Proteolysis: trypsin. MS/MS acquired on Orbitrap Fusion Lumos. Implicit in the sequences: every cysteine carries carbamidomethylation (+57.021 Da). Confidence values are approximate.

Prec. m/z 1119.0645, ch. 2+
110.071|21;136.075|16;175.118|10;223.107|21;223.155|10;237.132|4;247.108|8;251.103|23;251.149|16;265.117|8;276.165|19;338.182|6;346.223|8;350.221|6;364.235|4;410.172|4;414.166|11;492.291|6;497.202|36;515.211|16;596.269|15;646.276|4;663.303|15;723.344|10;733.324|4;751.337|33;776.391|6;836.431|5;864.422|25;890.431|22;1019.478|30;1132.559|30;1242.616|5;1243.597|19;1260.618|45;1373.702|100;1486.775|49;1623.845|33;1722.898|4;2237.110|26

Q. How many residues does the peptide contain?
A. 19 amino acid residues.

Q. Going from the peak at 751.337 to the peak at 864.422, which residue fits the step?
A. The step is 113.085; leucine or isoleucine (L/I) has residue mass 113.084 and matches it.

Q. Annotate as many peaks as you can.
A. y1 +R (175.118); y2 +T (276.165); y6 (663.303); y7 +I (776.391); y8 +N (890.431); y9 +E (1019.478); y10 +L (1132.559); y11 +Q (1260.618); y12 +L (1373.702); y13 +L (1486.775); y14 +H (1623.845); y15 +V (1722.898); b2 +SY (251.103); b3 +Y (414.166); b4 +T (515.211); b6 +VH (751.337); b7 +L (864.422); y6-NH3 (646.276); y11-H2O (1242.616); y11-NH3 (1243.597); b4-H2O (497.202); b5-H2O (596.269); b6-H2O (733.324); b14-NH3 2+ (836.431); a2 (223.107); a6 (723.344); precursor (2237.110); HL-CO internal (223.155); VH internal (237.132); YT-H2O internal (247.108); HL internal (251.149); YT internal (265.117); TVH internal (338.182); HLL internal (364.235); HLLQ internal (492.291); immonium H (110.071); immonium Y (136.075)

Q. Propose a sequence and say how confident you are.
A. SYYTVHLLQLENINSGETR
Match probability: 0.99

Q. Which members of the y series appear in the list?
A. y1, y2, y6, y7, y8, y9, y10, y11, y12, y13, y14 and y15.

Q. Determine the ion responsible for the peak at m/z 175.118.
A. m/z 175.118 is labelled y1, which refers to the last residue (R), charge 1+.